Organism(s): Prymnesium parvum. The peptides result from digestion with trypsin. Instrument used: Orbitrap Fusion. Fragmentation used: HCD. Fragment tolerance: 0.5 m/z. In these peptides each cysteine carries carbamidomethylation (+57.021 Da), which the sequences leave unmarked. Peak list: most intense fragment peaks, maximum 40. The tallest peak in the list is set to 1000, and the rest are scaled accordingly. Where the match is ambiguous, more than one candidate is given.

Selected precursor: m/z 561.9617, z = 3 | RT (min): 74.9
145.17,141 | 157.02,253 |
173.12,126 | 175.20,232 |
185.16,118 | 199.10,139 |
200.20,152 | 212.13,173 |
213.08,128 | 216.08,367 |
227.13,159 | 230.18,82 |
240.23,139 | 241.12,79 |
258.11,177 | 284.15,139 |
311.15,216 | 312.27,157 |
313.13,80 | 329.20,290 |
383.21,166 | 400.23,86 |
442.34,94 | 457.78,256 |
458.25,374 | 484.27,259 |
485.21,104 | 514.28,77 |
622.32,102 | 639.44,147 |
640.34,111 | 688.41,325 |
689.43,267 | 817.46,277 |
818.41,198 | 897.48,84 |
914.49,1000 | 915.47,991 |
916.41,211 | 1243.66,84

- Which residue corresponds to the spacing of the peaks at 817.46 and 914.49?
  The step is 97.03; proline (P) has residue mass 97.05 and matches it.

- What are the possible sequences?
  VGTAITNLPEGFTAHR 0.99

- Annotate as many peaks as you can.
  157.02 → b_2
175.20 → y_1
230.18 → a_3
240.23 → b_3-H2O
258.11 → b_3
311.15 → b_4-H2O
329.20 → b_4
383.21 → y_3
442.34 → b_5
457.78 → y_8^2+
484.27 → y_4
485.21 → y_4 isotope
514.28 → y_9^2+
639.44 → b_7-H2O
688.41 → y_6
817.46 → y_7
897.48 → y_8-NH3
914.49 → y_8

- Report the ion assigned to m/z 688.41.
  The ion y_6 gives the peak at m/z 688.41; it corresponds to the last 6 residues (GFTAHR), charge 1+.